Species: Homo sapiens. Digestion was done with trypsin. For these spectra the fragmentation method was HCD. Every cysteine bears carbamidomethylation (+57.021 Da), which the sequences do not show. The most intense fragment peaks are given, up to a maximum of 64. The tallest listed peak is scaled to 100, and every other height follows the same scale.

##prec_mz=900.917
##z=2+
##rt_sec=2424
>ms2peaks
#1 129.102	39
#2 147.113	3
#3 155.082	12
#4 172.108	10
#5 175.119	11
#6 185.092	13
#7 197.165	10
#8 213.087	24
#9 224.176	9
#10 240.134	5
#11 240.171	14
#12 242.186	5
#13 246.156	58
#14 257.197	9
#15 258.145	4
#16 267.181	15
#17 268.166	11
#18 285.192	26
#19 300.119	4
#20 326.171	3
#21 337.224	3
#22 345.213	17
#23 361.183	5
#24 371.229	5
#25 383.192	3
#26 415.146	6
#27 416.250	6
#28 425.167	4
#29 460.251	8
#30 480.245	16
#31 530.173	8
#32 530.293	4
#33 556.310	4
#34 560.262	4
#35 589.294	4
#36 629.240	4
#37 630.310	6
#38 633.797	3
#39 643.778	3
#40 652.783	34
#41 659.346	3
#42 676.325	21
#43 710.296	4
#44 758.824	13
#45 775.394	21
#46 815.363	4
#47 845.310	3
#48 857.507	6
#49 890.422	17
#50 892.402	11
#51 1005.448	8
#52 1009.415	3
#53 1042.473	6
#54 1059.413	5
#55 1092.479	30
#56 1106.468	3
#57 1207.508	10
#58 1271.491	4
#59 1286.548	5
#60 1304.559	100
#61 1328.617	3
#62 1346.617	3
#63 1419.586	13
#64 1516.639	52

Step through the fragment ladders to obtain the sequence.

Since the precursor at m/z 900.917 has charge 2+, its neutral mass is 1799.819 Da.

y series, C-terminal end first, starting from the mass of water plus a proton (19.018):
y1 175.119: +156.101 = R
y2 246.156: +71.037 = A
y3 361.183: +115.027 = D
y4 460.251: +99.068 = V
y5 589.294: +129.043 = E
y6 676.325: +87.031 = S
y7 775.394: +99.069 = V
y8 890.422: +115.028 = D
y9 1005.448: +115.026 = D
y10 1092.479: +87.031 = S
y11 1207.508: +115.029 = D
y12 1304.559: +97.051 = P
y13 1419.586: +115.027 = D
y14 1516.639: +97.053 = P
Remainder from the last y ion to MH+: 284.19 = possibly K + R (order not shown)

With a proton (1.007) as the starting point, the b ladder from the N-terminus reads:
b1 172.108: +171.101 = K with the terminal +43.01
b2 285.192: +113.084 = L/I

The peptide that matches is [Carbamyl]-KIPDPDSDDVSEVDAR, with a calculated mass of 1799.817 Da. Caveat: nothing in these steps tells L from I.

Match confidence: 99%
Peak assignments: b1 (172.108) | y1 (175.119) | int. PD-CO (185.092) | int. PD (213.087) | y2 (246.156) | a2 (257.197) | b2-H2O (267.181) | b2-NH3 (268.166) | b2 (285.192) | int. PDS (300.119) | int. IPD (326.171) | y3 (361.183) | int. DPDS (415.146) | int. PDPD (425.167) | y4 (460.251) | b4-NH3 (480.245) | int. PDSDD (530.173) | y5 (589.294) | int. PDSDDV (629.240) | y12-H2O 2+ (643.778) | y12 2+ (652.783) | y6 (676.325) | y13 2+ (710.296) | y14 2+ (758.824) | y7 (775.394) | y15 2+ (815.363) | y8 (890.422) | precursor-NH3 2+ (892.402) | y9 (1005.448) | b9-NH3 (1009.415) | y10 (1092.479) | y11 (1207.508) | y12-H2O (1286.548) | y12 (1304.559) | y13 (1419.586) | y14 (1516.639)